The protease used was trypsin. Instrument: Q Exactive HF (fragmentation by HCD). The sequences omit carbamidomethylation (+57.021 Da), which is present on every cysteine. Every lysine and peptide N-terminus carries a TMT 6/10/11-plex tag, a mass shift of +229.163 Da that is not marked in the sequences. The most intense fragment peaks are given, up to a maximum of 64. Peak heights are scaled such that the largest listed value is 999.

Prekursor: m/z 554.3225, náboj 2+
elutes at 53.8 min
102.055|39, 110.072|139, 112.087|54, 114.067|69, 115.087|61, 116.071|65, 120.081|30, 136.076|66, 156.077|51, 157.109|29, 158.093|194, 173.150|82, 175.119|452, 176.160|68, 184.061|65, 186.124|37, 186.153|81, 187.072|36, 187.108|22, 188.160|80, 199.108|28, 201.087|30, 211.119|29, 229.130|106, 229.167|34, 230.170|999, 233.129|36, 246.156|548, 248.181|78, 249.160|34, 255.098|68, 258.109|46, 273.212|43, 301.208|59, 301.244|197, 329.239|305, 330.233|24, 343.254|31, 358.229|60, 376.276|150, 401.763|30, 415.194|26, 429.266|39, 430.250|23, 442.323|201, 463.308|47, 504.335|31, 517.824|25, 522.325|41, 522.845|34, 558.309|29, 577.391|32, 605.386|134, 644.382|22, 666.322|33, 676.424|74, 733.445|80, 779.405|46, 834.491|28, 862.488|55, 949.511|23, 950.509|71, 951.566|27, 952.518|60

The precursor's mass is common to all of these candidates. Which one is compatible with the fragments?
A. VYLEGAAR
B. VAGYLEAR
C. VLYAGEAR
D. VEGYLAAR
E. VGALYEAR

The answer is C, VLYAGEAR. Matched b and y ions: 6 for A, 6 for B, 10 for C, 5 for D and 6 for E.

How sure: 99%
Marked peaks: 102.055 [immonium E]; 112.087 [immonium R-NH3]; 136.076 [immonium Y]; 157.109 [y1-H2O]; 158.093 [y1-NH3]; 175.119 [y1]; 187.072 [int(GE)]; 201.087 [int(EA)]; 229.130 [y2-NH3]; 230.170 [intact tag]; 246.156 [y2]; 258.109 [int(AGE)]; 301.244 [a1]; 329.239 [b1]; 415.194 [y4-NH3]; 442.323 [b2]; 577.391 [a3]; 605.386 [b3]; 666.322 [y6]; 676.424 [b4]; 733.445 [b5]; 779.405 [y7]; 834.491 [a6]; 862.488 [b6]